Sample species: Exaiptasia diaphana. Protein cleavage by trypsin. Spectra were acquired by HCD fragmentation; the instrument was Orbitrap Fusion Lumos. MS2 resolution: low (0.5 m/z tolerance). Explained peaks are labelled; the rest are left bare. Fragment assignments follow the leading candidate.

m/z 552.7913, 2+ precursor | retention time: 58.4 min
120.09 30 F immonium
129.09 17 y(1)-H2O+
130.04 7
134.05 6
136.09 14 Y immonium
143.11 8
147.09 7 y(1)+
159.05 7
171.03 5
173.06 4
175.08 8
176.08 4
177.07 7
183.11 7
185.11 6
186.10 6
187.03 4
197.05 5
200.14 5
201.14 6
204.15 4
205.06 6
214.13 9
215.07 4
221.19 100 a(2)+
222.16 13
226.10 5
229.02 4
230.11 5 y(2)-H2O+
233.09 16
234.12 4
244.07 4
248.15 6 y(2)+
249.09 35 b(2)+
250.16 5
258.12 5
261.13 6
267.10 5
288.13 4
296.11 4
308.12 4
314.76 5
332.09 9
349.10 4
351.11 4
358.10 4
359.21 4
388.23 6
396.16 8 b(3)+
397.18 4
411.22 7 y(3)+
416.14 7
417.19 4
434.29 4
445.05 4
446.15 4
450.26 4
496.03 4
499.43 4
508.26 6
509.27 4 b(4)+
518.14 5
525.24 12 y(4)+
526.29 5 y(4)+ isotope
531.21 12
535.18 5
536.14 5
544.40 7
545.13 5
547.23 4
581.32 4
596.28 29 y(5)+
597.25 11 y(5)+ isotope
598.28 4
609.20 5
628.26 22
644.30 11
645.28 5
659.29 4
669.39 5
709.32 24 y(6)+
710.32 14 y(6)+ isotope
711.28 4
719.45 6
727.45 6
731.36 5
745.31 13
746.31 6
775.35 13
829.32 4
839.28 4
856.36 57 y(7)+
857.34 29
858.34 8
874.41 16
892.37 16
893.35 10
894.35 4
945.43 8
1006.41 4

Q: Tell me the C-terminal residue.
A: K, that is, lysine.

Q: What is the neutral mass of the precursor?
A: Neutral mass: 1103.568 Da; formula: (m/z − 1.00728) × 2.

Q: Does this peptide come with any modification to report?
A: No, none.

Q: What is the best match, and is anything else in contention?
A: TFFIANYTK
Estimated probability: 0.99

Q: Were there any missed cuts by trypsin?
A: It has none.

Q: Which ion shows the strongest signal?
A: The ion a(2)+ accounts for m/z 221.19: the first 2 residues (TF), charge 1+, minus CO.

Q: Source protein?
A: G domain-containing protein (A0A913XES7), residues 317 to 325.